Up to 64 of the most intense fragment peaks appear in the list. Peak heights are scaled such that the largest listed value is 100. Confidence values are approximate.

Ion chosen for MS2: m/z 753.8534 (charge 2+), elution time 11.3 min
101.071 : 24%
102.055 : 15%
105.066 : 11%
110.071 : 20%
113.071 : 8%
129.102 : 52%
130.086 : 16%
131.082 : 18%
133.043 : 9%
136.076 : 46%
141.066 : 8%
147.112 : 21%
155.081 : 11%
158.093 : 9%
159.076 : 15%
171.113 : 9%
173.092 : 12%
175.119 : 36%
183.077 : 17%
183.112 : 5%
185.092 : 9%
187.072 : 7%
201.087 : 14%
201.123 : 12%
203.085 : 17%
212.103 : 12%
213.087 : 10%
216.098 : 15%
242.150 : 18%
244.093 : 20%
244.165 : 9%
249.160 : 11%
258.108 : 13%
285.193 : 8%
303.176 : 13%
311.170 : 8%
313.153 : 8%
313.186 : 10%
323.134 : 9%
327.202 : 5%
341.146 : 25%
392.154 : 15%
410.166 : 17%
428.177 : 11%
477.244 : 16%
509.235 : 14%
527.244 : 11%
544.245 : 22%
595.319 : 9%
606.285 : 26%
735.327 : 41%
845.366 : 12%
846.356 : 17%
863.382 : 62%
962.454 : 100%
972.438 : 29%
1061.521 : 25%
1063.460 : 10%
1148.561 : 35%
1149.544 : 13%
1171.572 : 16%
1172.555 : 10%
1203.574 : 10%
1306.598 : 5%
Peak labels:
ion	m/z
y1 +R	175.119
y3 +AG	303.176
y5 +SS	477.244
y6 +E	606.285
y7 +E	735.327
y8 +Q	863.382
y9 +V	962.454
y10 +V	1061.521
y11 +S	1148.561
b2 +EA	201.087
b3 +G	258.108
y1-NH3	158.093
y8-H2O	845.366
y8-NH3	846.356
b2-H2O	183.077
b4-H2O	341.146
b5-H2O	428.177
b6-H2O	527.244
a1	102.055
a2	173.092
int(GT-CO)	131.082
int(GT-H2O)	141.066
int(GT)	159.076
int(SAG)	216.098
int(VVQ)	327.202
imm. Q	101.071
Best hit: EAGTSVVQEESSAGR
Confidence: confident, 99%
Molecular formula: C59H99N19O27 | Intensity explained: 52% | Cleavages seen: 11 of 14 | Source protein: PHD finger protein 24 (PHF24, Q9UPV7) | Species: Homo sapiens | Observed mass: 1505.692 Da

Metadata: organism=Homo sapiens. Experimental condition: run type: fraction series; material: post-mortem brain tissue; clinical group: dementia; fraction: ERLIC fraction 11. Frag. method: HCD.